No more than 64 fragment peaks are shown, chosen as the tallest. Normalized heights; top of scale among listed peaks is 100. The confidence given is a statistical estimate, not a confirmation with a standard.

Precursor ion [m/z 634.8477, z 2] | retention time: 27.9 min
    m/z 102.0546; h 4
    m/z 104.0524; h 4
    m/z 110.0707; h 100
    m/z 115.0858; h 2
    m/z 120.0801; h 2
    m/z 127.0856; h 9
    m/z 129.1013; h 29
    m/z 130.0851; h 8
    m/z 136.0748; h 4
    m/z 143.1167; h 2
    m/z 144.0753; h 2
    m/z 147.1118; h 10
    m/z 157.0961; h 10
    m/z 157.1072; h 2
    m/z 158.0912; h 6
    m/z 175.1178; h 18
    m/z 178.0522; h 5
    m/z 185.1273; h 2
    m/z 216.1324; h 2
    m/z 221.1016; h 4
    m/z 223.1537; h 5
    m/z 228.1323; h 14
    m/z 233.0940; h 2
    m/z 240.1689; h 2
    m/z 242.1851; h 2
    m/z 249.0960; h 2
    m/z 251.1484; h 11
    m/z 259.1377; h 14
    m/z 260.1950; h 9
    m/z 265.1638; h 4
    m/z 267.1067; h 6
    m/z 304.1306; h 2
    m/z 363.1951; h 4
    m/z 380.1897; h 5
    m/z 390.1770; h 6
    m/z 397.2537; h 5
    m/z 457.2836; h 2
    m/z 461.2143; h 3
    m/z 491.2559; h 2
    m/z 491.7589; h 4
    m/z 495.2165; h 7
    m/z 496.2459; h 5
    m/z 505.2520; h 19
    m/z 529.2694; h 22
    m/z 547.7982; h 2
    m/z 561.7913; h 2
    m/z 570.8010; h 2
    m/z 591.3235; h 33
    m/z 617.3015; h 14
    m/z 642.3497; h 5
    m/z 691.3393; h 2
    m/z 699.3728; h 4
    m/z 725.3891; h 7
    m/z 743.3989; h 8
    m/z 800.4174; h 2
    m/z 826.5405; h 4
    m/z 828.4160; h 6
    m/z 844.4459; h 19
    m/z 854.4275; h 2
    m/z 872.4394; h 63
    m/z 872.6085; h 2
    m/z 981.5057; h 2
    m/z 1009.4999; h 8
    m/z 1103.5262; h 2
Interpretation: RISD[+57.0215]LTEHLK (confidence 35%); [+57.0215]-RISDLTEHLK (confidence 20%)
The site of the modification is ambiguous.
Measured neutral mass: 1267.681 Da
Labelled peaks (first sequence): [(147.1118, "y1"), (260.1950, "y2"), (397.2537, "y3"), (529.2694, "b4"), (642.3497, "b5"), (743.3989, "b6"), (872.4394, "b7"), (1009.4999, "b8"), (505.2520, "b8++"), (561.7913, "b9++"), (129.1013, "y1-H2O"), (130.0851, "y1-NH3"), (242.1851, "y2-H2O"), (725.3891, "b6-H2O"), (363.1951, "b6-H2O++"), (854.4275, "b7-H2O"), (496.2459, "b8-H2O++"), (844.4459, "a7"), (981.5057, "a8"), (223.1537, "internal-HL-CO"), (249.0960, "internal-EH-H2O"), (251.1484, "internal-HL"), (267.1067, "internal-EH"), (380.1897, "internal-EHL"), (102.0546, "immonium E"), (110.0707, "immonium H")]

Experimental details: The sample analysed here came from Streptomyces coelicolor A3(2). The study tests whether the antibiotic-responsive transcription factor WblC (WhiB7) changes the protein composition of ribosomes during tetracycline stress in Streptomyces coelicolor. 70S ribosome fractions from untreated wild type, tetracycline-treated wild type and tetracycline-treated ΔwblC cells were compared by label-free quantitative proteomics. The proteins had been digested by trypsin. For these measurements the instrument was Q Exactive and fragmentation was done by HCD.